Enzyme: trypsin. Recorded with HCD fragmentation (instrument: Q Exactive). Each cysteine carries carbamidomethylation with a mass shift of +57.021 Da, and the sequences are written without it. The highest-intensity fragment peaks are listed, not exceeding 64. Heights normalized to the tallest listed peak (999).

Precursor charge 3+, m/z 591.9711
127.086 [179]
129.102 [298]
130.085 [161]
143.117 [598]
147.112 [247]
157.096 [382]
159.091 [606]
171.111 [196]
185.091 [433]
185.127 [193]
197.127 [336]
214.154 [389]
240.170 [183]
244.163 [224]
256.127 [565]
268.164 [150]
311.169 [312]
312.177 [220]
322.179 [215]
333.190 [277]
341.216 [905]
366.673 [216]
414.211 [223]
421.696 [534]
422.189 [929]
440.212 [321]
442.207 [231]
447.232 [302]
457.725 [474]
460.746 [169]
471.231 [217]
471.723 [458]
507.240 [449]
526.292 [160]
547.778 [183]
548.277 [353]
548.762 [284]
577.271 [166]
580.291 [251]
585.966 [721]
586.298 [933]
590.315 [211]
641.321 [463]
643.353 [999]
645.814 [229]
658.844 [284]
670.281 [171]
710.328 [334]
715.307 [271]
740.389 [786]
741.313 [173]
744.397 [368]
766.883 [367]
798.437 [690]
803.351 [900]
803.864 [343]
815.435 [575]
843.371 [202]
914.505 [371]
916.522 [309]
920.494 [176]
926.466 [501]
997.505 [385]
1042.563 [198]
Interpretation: QLTDHHQVATPVNWK
Confidence: 99%
Mods: none | Calculated mass: 1772.8958 Da | Precursor error: -2.4 ppm | Order taken from the database: Q1-L2, T3-D4, P11-V12
Fragment assignments:
127.086 [179] (none)
129.102 [298] (y1-H2O)
130.085 [161] (y1-NH3)
143.117 [598] (int(VA-CO))
147.112 [247] (y1)
157.096 [382] (none)
159.091 [606] (imm. W)
171.111 [196] (int(VA))
185.091 [433] (none)
185.127 [193] (none)
197.127 [336] (int(PV))
214.154 [389] (a2)
240.170 [183] (none)
244.163 [224] (none)
256.127 [565] (none)
268.164 [150] (none)
311.169 [312] (int(PVN))
312.177 [220] (none)
322.179 [215] (y5²⁺)
333.190 [277] (y2)
341.216 [905] (none)
366.673 [216] (b6²⁺)
414.211 [223] (none)
421.696 [534] (b7-H2O²⁺)
422.189 [929] (b7-NH3²⁺)
440.212 [321] (b4-H2O)
442.207 [231] (none)
447.232 [302] (y3)
457.725 [474] (none)
460.746 [169] (none)
471.231 [217] (b8-H2O²⁺)
471.723 [458] (b8-NH3²⁺)
507.240 [449] (b9-NH3²⁺)
526.292 [160] (none)
547.778 [183] (none)
548.277 [353] (none)
548.762 [284] (none)
577.271 [166] (b5-H2O)
580.291 [251] (none)
585.966 [721] (precursor-H2O³⁺)
586.298 [933] (precursor-NH3³⁺)
590.315 [211] (y10²⁺)
641.321 [463] (none)
643.353 [999] (y5)
645.814 [229] (none)
658.844 [284] (y11²⁺)
670.281 [171] (none)
710.328 [334] (none)
715.307 [271] (b6-NH3)
740.389 [786] (none)
741.313 [173] (none)
744.397 [368] (y6)
766.883 [367] (y13²⁺)
798.437 [690] (none)
803.351 [900] (none)
803.864 [343] (none)
815.435 [575] (y7)
843.371 [202] (b7-NH3)
914.505 [371] (y8)
916.522 [309] (none)
920.494 [176] (none)
926.466 [501] (none)
997.505 [385] (none)
1042.563 [198] (y9)